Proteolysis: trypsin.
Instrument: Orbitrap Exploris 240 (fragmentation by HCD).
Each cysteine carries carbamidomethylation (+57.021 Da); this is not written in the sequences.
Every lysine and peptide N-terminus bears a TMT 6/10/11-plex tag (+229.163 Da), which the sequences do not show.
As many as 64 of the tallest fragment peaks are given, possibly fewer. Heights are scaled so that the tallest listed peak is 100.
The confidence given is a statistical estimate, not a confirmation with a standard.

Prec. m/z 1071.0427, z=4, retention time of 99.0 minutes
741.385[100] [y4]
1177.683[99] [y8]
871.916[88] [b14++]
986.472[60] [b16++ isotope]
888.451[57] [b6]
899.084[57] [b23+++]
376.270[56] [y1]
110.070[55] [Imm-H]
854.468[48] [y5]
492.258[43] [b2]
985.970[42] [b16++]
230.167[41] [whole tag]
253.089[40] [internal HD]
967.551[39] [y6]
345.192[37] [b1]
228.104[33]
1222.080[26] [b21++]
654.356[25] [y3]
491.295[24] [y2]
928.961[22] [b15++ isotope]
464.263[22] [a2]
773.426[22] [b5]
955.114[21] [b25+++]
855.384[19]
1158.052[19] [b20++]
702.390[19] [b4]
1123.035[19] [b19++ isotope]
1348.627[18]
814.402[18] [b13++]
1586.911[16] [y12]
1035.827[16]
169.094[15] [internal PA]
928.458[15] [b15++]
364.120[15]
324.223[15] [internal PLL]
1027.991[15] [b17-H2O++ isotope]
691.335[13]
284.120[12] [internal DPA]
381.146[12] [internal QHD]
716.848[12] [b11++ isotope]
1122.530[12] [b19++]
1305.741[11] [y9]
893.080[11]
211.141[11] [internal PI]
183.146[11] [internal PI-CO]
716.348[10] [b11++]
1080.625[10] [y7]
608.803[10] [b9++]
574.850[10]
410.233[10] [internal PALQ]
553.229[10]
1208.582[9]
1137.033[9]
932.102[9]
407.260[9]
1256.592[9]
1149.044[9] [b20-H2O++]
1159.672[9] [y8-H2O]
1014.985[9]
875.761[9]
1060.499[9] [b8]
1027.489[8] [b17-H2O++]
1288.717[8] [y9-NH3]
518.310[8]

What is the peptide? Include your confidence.
DFPIAN(deam)GDRQSPVDIDTATAQHDPALQPLLISYDK
Est. probability: 0.99